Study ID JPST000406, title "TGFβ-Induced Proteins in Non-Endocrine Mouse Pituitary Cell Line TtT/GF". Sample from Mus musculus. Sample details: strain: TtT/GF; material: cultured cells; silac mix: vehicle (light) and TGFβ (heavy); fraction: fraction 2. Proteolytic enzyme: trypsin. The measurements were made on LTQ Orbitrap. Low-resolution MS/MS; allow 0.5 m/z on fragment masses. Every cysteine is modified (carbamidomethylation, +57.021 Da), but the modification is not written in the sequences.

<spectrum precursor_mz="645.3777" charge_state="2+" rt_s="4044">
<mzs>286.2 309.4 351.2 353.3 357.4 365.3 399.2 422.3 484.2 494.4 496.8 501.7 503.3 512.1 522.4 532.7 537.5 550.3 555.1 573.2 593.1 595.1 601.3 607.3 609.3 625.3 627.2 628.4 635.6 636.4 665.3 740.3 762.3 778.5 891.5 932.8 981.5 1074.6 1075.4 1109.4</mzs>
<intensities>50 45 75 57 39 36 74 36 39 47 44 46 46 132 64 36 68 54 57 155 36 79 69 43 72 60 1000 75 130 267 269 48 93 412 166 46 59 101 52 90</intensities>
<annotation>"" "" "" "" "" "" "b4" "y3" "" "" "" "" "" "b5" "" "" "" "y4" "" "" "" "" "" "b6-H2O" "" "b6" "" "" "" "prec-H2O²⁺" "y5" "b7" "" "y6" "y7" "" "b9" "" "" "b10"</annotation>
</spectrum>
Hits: {"IDGLLIDQIQR(+6.02)": "99%"}
Modifications: a heavy SILAC label on R11; Elemental formula: C50[13C]6H98N16O18; Error: -2.9 ppm; Intensity explained: 39%; Cleavages seen: 7 of 10; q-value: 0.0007; Species: Mus musculus; Order not shown by the fragments: I1-L4